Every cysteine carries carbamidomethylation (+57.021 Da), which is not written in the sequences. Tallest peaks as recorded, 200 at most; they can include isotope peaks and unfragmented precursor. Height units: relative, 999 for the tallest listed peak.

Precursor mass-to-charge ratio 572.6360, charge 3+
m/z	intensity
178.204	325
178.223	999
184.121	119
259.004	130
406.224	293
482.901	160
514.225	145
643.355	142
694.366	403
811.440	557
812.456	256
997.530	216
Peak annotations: 811.440 y6, 406.224 y6²⁺, 997.530 y8, 643.355 y4
Putative IDs:
1. TGSISSSVSVPAK(gg)PER | 60%
Observed mass: 1714.886 Da

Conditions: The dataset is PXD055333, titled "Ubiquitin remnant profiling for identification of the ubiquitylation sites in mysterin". The biological material was derived from Homo sapiens. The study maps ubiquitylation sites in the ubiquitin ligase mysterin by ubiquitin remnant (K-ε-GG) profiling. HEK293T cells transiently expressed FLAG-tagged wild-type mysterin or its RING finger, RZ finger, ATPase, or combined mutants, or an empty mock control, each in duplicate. Sample conditions: strain: HEK293T; material: cells; extract: K-ε-GG ubiquitin remnant peptide enrichment. The digest was prepared with trypsin. The peptide ions were fragmented by HCD; the mass spectrometer was Orbitrap Fusion Lumos.